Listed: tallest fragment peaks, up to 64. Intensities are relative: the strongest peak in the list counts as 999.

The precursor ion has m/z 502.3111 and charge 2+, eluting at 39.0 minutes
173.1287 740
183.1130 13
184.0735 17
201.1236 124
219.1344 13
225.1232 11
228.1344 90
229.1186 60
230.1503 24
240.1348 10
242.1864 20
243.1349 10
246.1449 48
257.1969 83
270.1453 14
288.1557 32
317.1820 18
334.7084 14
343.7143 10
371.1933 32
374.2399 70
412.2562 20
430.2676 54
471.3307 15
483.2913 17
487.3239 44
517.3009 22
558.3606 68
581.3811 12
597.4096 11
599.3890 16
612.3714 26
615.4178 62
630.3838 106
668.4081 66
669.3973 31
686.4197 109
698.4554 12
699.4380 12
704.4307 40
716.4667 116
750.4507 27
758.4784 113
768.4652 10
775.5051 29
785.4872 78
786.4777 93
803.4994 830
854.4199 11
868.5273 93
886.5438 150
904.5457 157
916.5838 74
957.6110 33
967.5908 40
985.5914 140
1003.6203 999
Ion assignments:
173.1287: a2
183.1130: b2-H2O
201.1236: b2
228.1344: y2-H2O
229.1186: y2-NH3
230.1503: int TK
242.1864: int KL
246.1449: y2
270.1453: b3-H2O
288.1557: b3
317.1820: int STK
371.1933: b4-H2O
374.2399: y3
430.2676: int LSTK
471.3307: int TKLK
487.3239: y4
517.3009: b5
612.3714: b6-H2O
615.4178: y5
630.3838: b6
698.4554: y6-H2O
699.4380: y6-NH3
716.4667: y6
758.4784: b7
785.4872: y7-H2O
786.4777: y7-NH3
803.4994: y7
868.5273: b8-H2O
886.5438: b8
916.5838: y8
1003.6203: parent
Shortlist:
1. SLSTKLKQV, 99%
Calculated mass: 1002.6073 Da | Precursor error: +0.3 ppm | Backbone bonds with an ion: 8 of 8 | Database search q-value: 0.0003 | Neutral mass: 1002.608 Da | Residues whose order the peaks leave open: none

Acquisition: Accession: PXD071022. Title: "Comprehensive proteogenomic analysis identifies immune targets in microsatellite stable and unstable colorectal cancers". The sample was sourced from Homo sapiens. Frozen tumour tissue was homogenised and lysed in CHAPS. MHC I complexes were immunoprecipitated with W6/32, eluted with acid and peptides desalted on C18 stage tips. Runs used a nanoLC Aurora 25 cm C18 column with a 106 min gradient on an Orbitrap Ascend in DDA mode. Sample details: material: primary tumor tissue (colon); clinical group: colorectal adenocarcinoma; extract: HLA class I peptides (W6/32 immunoprecipitation). The spectra come from peptides that were not subjected to protease digestion. Tandem mass spectra were obtained on Orbitrap Ascend.